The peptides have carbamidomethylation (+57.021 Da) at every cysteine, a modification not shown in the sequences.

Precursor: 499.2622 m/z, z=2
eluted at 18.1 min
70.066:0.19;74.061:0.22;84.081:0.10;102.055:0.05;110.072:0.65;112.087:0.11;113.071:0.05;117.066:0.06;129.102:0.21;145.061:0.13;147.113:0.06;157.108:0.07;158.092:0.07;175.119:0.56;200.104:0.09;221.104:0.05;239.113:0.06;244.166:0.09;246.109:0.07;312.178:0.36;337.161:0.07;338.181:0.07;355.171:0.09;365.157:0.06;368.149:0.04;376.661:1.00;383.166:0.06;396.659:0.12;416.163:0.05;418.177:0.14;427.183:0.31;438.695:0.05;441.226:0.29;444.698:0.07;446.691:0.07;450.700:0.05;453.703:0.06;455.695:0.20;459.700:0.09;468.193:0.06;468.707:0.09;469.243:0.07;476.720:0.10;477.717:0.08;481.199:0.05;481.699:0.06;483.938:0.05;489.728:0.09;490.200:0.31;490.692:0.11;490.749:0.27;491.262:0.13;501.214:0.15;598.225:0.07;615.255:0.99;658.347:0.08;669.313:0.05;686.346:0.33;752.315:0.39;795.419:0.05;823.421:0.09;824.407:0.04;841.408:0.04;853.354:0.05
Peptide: RLEGTEHR
Conf.: high
Monoisotopic mass: 996.5101 Da | Mass error: -0.2 ppm | Intensity explained: 33% | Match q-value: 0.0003 | Organism: Homo sapiens | Precursor neutral mass: 996.510 Da | Residues whose order the peaks leave open: L2-T5
Peak identities: 74.061 T immonium, 102.055 E immonium, 110.072 H immonium, 112.087 R-NH3 immonium, 157.108 y1-H2O+, 158.092 y1-NH3+, 175.119 y1+, 312.178 y2+, 441.226 y3+, 490.749 precursor-NH3++, 658.347 a6+, 669.313 b6-NH3+, 686.346 b6+, 823.421 b7+, 841.408 y7+

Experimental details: Sample from Homo sapiens. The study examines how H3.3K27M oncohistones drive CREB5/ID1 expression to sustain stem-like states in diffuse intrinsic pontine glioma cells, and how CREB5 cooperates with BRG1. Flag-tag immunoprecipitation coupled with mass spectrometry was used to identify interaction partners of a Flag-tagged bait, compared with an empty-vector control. Experimental condition: material: anti-Flag immunoprecipitate from whole-cell lysate; extract: Flag affinity pull-down, SDS-PAGE gel bands. Digestion enzyme: trypsin. Fragmentation by HCD; spectra measured on Q Exactive HF.